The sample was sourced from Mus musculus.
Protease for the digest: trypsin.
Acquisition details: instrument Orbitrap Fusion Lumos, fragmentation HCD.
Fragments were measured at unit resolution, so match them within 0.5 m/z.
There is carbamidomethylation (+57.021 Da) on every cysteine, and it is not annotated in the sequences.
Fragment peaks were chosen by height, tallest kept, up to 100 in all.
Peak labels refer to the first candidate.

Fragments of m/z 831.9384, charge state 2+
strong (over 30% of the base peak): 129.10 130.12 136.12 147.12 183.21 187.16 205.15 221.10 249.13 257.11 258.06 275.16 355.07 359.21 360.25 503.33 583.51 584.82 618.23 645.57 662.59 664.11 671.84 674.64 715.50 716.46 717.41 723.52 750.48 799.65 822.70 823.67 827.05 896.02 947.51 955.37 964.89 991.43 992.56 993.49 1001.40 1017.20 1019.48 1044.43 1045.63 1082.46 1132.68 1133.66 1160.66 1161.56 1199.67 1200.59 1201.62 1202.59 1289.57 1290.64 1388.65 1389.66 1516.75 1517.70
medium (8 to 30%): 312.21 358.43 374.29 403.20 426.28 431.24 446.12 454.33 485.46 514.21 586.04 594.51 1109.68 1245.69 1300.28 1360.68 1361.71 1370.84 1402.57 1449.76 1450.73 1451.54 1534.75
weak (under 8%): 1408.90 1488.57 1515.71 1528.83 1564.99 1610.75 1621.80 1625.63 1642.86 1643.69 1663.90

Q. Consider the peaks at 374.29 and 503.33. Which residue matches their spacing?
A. The distance between the peaks is 129.04, which fits the residue mass of glutamate (E), 129.04.

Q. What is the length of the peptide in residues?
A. 14 amino acid residues.

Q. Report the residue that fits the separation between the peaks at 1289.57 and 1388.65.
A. Subtraction gives 99.08, which matches the residue mass of valine (V) (99.07).

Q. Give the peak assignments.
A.
mz,ion
147.12,y1 +K
275.16,y2 +Q
374.29,y3 +V
503.33,y4 +E
618.23,y5 +D
947.51,y8 +SIE
1161.56,y10 +VD
403.20,b3 +VFR
716.46,b6 +VVD
1045.63,b9 +SIE
1160.66,b10 +D
1289.57,b11 +E
1388.65,b12 +V
1516.75,b13 +Q
129.10,y1-18
1370.84,b12-18
1360.68,a12
822.70,parent-18^2
717.41,b6 iso1
1290.64,b11 iso1
1389.66,b12 iso1

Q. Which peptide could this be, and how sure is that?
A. VFRVVDSIEDEVQK
Probability: 99%

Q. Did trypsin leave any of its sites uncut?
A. The missed-cleavage count is 1, with no cut after R3.

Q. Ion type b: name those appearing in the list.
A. b3, b6, b9, b10, b11, b12 and b13.

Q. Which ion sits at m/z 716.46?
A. m/z 716.46 corresponds to b6, i.e. the first 6 residues (VFRVVD), charge 1+.

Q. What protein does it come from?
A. Phenylalanine--tRNA ligase alpha subunit (Farsa, Q8C0C7), residues 125 to 138; number of other genes with the same peptide: 1.